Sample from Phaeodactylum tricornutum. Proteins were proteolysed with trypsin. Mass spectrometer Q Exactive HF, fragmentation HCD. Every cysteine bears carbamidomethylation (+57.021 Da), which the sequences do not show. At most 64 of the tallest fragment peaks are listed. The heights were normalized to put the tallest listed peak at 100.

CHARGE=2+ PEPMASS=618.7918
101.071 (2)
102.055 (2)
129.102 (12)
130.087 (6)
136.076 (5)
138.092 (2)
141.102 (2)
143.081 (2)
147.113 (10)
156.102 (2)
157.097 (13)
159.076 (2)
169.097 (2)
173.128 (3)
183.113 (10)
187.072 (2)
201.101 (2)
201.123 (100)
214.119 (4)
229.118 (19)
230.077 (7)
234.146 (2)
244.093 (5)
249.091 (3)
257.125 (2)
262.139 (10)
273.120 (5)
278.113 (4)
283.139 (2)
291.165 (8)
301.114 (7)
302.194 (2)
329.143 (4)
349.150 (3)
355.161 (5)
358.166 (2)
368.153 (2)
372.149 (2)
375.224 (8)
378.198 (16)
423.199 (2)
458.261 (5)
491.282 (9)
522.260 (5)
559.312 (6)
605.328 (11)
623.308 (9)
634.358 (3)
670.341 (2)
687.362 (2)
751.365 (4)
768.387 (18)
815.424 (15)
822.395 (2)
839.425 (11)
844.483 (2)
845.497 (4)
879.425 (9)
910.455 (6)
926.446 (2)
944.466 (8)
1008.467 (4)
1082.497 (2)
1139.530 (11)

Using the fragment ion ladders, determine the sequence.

A neutral mass of 1235.569 Da follows from the precursor at m/z 618.7918 with charge 2+.

Take water plus a proton (19.018) as the start and read the y series from the C-terminus:
y1 147.113: +128.095 = K
y2 262.139: +115.026 = D
y3 375.224: +113.085 = L/I
y4 522.260: +147.036 = M(+15.99)
y5 623.308: +101.048 = T
y6 751.365: +128.057 = Q
y7 822.395: +71.030 = A
y8 879.425: +57.030 = G
y9 1008.467: +129.042 = E
What remains between the final y ion and the whole peptide (MH+)? 228.11 = tentatively D + L/I, or E + V, or M + P, order unknown

b series, read from the N-terminus, beginning at a proton (1.007):
b2 229.118: +228.111 = tentatively D + L/I, or E + V, or M + P, order unknown
b3 358.166: +129.048 = E

So far the sequence reads [228.111]EGAQTM(ox)LDK, with masses in place of the unread parts. Each L may be isoleucine.

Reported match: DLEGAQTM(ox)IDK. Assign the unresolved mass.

228.111: DL, 228.111 by calculation
Whole peptide: calculated 1235.570 Da, measured 1235.569.

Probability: 99%
Peak assignments: 101.071 immonium Q, 102.055 immonium E, 129.102 y1-H2O, 130.087 y1-NH3, 147.113 y1, 159.076 int. EG-CO, 187.072 int. EG, 201.123 a2, 229.118 b2, 249.091 int. TM(ox), 257.125 int. GAQ, 262.139 y2, 358.166 b3, 375.224 y3, 458.261 y4-CH4SO, 522.260 y4, 559.312 y5-CH4SO, 623.308 y5, 751.365 y6, 815.424 y8-CH4SO, 822.395 y7, 879.425 y8, 944.466 y9-CH4SO, 1008.467 y9